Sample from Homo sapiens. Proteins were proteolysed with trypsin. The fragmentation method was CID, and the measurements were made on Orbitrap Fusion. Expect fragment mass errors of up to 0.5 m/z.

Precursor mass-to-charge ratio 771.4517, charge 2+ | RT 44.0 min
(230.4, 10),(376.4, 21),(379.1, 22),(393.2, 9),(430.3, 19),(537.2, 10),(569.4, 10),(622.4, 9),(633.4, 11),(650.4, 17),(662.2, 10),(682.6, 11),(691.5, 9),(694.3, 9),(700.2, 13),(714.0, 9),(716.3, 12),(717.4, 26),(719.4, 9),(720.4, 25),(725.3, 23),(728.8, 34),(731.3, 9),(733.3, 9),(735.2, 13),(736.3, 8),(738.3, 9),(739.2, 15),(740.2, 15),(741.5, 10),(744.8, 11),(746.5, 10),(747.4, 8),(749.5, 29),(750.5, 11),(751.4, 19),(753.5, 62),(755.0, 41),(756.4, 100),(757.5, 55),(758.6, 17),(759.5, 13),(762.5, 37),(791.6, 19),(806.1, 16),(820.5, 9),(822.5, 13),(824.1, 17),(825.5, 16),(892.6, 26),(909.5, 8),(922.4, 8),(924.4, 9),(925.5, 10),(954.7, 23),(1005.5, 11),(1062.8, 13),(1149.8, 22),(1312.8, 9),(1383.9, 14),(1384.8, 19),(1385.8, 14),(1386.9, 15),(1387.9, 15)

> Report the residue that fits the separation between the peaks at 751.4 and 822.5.
A residue mass of 71.0, that of alanine (A), matches the observed gap of 71.1.

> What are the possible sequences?
(tmt)-YSGLTASSK(ac)K(tmt) (prob. 0.99)

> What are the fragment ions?
- precursor-H2O++, 762.5
- y6, 892.6
- y4, 720.4
- y9, 1149.8
- y1, 376.4
- y5, 791.6
- b5, 751.4
- b4, 650.4
- y8, 1062.8
- b6, 822.5
- y3, 633.4
- y7, 1005.5
- b3, 537.2
- a4, 622.4
- b1, 393.2
- b7, 909.5

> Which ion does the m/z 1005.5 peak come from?
The ion y7 gives the peak at m/z 1005.5; it corresponds to the last 7 residues (LTASSKK), charge 1+.